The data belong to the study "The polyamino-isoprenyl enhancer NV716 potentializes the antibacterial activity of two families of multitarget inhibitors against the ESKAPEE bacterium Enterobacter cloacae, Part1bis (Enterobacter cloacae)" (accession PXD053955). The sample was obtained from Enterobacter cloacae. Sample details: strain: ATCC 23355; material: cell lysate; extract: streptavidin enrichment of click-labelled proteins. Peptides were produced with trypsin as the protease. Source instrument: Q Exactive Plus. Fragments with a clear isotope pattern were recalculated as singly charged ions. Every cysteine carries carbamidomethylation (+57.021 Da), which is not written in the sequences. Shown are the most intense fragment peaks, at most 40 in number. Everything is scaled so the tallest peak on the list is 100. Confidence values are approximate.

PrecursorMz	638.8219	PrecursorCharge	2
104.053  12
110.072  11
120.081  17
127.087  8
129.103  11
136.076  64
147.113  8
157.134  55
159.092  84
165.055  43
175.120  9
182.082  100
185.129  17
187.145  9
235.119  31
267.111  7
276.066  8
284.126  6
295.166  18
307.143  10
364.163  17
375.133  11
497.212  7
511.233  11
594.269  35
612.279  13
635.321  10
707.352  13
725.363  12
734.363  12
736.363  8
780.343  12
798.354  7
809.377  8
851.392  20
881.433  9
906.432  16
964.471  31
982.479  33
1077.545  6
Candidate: ALWPHEFTLY, 0.99
Modifications: none | Elemental formula: C64H85N13O15 | Calculated monoisotopic mass: 1275.6288 Da | Error: +0.3 ppm | Intensity explained: 70% | Bond coverage: 7 of 9 | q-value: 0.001 | Observed mass: 1275.629 Da | Specificity: one end was not made by the enzyme
Identified fragments: imm(H) = 110.07, imm(F) = 120.08, imm(Y) = 136.08, a2 = 157.13, imm(W) = 159.09, y1 = 182.08, b2 = 185.13, internal-PH = 235.12, internal-HE = 267.11, y2 = 295.17, internal-PHE = 364.16, internal-PHEF = 511.23, internal-PHEFT = 612.28, internal-PHEFTL = 725.36, b6 = 734.36, y6 = 809.38, b7 = 881.43, y7 = 906.43, b8-H2O = 964.47, b8 = 982.48, b9-H2O = 1077.55